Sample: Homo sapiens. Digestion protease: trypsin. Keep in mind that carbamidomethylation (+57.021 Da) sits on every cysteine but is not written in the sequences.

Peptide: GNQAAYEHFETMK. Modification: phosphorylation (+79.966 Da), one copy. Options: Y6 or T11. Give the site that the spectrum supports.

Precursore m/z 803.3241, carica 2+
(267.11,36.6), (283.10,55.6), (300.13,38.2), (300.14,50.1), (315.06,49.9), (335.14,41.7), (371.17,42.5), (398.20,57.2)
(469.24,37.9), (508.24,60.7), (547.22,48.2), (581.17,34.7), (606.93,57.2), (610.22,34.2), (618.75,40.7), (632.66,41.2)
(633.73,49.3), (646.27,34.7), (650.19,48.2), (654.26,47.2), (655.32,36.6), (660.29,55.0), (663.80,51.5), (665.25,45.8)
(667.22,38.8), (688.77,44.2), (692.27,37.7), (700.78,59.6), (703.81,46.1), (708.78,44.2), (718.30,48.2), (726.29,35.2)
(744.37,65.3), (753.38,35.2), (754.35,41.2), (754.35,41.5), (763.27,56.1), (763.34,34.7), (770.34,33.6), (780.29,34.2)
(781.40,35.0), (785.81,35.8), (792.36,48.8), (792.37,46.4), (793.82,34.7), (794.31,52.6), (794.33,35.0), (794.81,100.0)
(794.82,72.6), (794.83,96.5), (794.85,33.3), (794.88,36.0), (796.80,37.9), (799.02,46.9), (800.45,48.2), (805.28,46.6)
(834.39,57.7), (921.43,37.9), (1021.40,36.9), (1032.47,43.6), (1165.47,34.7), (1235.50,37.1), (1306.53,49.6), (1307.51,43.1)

The fragment evidence, y4 at 508.24, y6 at 792.37 and y7 at 921.43, agrees with Y6 but not with T11. The peptide is GNQAAY(+79.97)EHFETMK, with the modification on Y6.

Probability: 0.99
Fragment matches:
* 794.81 = prec-17^2
* 794.82 = prec-18^2 M+1
* 508.24 = y4
* 794.31 = prec-18^2
* 1306.53 = y10
* 792.37 = y6
* 708.78 = y11-18^2
* 371.17 = b4
* 754.35 = prec-98^2
* 667.22 = b6-18
* 300.13 = b3
* 921.43 = y7
* 1235.50 = y9
* 655.32 = y5